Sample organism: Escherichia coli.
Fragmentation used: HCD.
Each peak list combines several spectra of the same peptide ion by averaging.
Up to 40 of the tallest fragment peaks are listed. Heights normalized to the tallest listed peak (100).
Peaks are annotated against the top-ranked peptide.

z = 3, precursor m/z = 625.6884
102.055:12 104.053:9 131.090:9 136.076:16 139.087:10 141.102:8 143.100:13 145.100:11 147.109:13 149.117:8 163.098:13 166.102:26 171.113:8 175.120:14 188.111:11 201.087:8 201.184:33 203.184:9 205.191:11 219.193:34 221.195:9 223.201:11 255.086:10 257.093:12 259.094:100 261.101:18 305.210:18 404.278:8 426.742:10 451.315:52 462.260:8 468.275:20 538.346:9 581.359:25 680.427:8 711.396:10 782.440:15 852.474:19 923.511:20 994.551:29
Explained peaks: 451.32 (y1 +K(itraq8)), 711.40 (y3 +EM), 782.44 (y4 +A), 468.28 (b1 +(itraq8)-Y), 581.36 (b2 +I), 680.43 (b3 +V), 852.47 (b5 +DG), 923.51 (b6 +A), 994.55 (b7 +A), 102.06 (E immonium), 104.05 (M immonium), 136.08 (Y immonium), 305.21 (cleaved tag)
Peptide matches:
  (itraq8)-YIVDGAAVAEMK(itraq8) (prob. 99%)
Mods: an iTRAQ 8-plex tag on the N-terminus and an iTRAQ 8-plex tag on K12 | From protein: PF03932 family protein CutC (cutC, P67826) | Protein's organism: Escherichia coli | Order taken from the database: D4-G5, E10-M11